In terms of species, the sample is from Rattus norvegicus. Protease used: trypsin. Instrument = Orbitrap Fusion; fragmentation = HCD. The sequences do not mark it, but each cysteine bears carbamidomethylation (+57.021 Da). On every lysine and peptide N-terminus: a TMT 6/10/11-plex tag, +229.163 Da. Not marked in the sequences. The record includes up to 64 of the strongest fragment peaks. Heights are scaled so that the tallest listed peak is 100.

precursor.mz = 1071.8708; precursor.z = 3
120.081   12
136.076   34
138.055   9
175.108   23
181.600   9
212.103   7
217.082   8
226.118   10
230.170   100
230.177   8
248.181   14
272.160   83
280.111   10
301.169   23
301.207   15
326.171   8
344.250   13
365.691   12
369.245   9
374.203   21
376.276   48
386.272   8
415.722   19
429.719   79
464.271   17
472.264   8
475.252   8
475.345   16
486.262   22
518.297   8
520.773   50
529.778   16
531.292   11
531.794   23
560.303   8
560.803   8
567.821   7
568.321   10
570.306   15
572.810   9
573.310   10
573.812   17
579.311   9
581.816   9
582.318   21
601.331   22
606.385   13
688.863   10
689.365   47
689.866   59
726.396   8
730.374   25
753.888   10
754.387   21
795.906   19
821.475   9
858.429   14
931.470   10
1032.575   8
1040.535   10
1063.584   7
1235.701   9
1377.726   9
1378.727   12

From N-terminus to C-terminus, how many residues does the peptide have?
The peptide has 24 residues.

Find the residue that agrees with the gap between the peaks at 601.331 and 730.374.
The residue mass of glutamate (E) is 129.043, which matches the gap of 129.043.

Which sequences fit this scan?
AYHEQLSVAEITSSCFEPNSQMVK
Reliability: 99%

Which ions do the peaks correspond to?
y1 at 376.276, y2 at 475.345, y3 at 606.385, y5 at 821.475, y7 at 1032.575, b1 at 301.207, b2 at 464.271, b3 at 601.331, b3 2+ at 301.169, b4 at 730.374, b4 2+ at 365.691, b5 at 858.429, b5 2+ at 429.719, b6 2+ at 486.262, b7 2+ at 529.778, b8 2+ at 579.311, b7-H2O at 1040.535, b7-H2O 2+ at 520.773, b8-H2O 2+ at 570.306, imm F at 120.081, imm Y at 136.076, intact tag at 230.170

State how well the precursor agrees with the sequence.
Theoretical m/z 1071.8702; mass error +0.6 ppm.

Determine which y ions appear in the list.
y1, y2, y3, y5 and y7.

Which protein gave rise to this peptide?
Tubulin alpha-8 chain (Tuba8, Q6AY56), residues 281 to 304; the same sequence is also encoded elsewhere (other genes: 1).

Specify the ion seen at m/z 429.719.
Peak m/z 429.719 -> b5 2+: the first 5 residues (AYHEQ), charge 2+.